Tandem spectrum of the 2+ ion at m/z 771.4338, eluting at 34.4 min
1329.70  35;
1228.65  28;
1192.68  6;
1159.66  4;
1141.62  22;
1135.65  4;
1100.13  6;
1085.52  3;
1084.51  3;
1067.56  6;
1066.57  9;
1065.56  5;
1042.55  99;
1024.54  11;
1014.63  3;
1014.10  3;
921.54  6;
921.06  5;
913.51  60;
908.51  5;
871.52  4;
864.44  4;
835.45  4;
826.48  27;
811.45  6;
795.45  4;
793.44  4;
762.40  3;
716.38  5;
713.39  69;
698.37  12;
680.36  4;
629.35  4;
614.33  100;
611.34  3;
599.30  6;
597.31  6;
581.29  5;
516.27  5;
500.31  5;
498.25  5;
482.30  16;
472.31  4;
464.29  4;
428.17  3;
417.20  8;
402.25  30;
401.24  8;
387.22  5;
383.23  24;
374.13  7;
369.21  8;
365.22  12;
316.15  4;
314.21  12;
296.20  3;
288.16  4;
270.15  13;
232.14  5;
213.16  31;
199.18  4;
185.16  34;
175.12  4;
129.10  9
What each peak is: 175.12 is y1 +R, 232.14 is y2 +G, 402.25 is y4 +GL, 614.33 is y6 +PN(+0.98), 713.39 is y7 +V, 826.48 is y8 +I, 913.51 is y9 +S, 1042.55 is y10 +E, 1141.62 is y11 +V, 1228.65 is y12 +S, 1329.70 is y13 +T, 213.16 is b2 +VI, 314.21 is b3 +T, 401.24 is b4 +S, 500.31 is b5 +V, 629.35 is b6 +E, 716.38 is b7 +S, 1024.54 is y10-H2O, 296.20 is b3-H2O, 383.23 is b4-H2O, 482.30 is b5-H2O, 611.34 is b6-H2O, 698.37 is b7-H2O, 811.45 is b8-H2O, 185.16 is a2, 472.31 is a5, 270.15 is int(TSV-H2O), 288.16 is int(TSV), 316.15 is int(SVE), 417.20 is int(TSVE)
Rank 1: VITSVESIVPN(+0.98)GLGR [high]
Modifications: deamidation on N11
Chemical formula: C67H116N18O23
Theoretical neutral mass: 1540.8461 Da
Explained intensity: 80%
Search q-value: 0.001
Source protein: DUF4177 domain-containing protein (Celly_1987, F0RDP8)
Species: Cellulophaga lytica
Stretches of unproven order: V1-I2, P10-N11, G12-L13

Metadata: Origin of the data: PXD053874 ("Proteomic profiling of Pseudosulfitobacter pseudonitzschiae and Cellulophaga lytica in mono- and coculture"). The study's record names Cellulophaga lytica and Pseudosulfitobacter pseudonitzschiae. Conditions of this sample: material: cells from agar colonies; medium: RMAR agar (1.2% agar). Protease for the digest: trypsin. The mass spectrometer used was Orbitrap Exploris 480, with HCD as the fragmentation method.